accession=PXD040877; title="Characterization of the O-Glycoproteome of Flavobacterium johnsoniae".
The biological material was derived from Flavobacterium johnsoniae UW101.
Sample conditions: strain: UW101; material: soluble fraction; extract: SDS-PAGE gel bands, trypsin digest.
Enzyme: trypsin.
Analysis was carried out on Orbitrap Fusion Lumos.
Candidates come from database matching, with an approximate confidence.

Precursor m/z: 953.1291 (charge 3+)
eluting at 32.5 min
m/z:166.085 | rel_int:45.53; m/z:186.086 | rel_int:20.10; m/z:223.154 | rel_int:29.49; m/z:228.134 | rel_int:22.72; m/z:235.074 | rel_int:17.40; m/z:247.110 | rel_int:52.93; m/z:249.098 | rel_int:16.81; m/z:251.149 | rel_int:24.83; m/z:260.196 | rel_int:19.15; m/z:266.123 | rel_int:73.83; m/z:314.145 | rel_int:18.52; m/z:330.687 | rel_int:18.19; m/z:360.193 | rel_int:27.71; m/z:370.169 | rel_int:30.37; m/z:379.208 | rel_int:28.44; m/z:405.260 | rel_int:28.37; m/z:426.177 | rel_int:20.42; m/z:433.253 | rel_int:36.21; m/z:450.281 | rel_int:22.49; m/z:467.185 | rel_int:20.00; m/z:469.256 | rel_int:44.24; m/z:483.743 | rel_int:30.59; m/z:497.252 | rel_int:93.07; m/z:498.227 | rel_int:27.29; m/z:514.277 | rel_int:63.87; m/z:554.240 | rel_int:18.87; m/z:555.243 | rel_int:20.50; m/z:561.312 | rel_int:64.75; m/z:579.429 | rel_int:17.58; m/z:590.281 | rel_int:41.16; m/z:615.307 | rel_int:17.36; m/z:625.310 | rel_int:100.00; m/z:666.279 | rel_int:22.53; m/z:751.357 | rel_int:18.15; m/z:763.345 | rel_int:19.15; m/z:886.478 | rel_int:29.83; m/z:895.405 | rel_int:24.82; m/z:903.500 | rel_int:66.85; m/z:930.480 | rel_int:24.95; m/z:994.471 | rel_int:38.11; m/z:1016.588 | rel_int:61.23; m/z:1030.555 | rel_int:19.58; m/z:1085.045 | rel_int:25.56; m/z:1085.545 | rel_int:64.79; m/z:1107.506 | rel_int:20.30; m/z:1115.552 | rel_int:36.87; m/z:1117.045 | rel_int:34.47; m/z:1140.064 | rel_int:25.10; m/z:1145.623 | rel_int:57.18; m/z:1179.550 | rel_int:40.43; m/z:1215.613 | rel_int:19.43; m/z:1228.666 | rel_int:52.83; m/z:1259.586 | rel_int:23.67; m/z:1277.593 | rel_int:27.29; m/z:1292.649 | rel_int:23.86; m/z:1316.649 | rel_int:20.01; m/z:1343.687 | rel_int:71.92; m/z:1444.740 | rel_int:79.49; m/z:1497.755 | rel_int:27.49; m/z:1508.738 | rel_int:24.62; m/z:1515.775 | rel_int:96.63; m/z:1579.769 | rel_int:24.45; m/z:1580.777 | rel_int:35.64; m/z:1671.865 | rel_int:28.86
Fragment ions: y2 +LK (260.20); y7 (903.50); y8 +I (1016.59); y9 +E (1145.62); y12 +TDM[+15.9949] (1508.74); y13 +A (1579.77); y21(2+) (1117.05); b2 +VM[+15.9949] (247.11); b3 +I (360.19); b4 +H (497.25); b5 +Q (625.31); b10 (994.47); b12 +QG (1179.55); b12(2+) (590.28); y7-NH3 (886.48); y10-CH4SO (1228.67); y11-CH4SO (1343.69); y12-CH4SO (1444.74); y13-CH4SO (1515.78); y15-CH4SO (1671.87); y21-CH4SO(2+) (1085.05); b4-CH4SO (433.25); b5-CH4SO (561.31); b10-CH4SO (930.48); b12-CH4SO (1115.55); a4 (469.26); internal-GGA (186.09); internal-GVA (228.13); internal-GGAQ (314.15); internal-QPSG (370.17); internal-IHQ (379.21); internal-PSGGAQ (498.23); y21-CH4SO(2+)+i (1085.55); y13+i (1580.78)
Proposed peptide: VM[+15.9949]IHQPSGGAQGVATDM[+15.9949]EINLREMLK [0.99]
Mods: oxidation on M2 and oxidation on M17
Calculated mass: 2856.3932 Da
Share of listed intensity explained: 66%
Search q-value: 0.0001
Protein match: ATP-dependent Clp protease proteolytic subunit (clpP, A5FJ87)
Taxon: Flavobacterium johnsoniae
Observed mass: 2856.365 Da
Order taken from the database: V1-M2, P6-A10, Q11-G12, T15-M17, N20-M24, L25-K26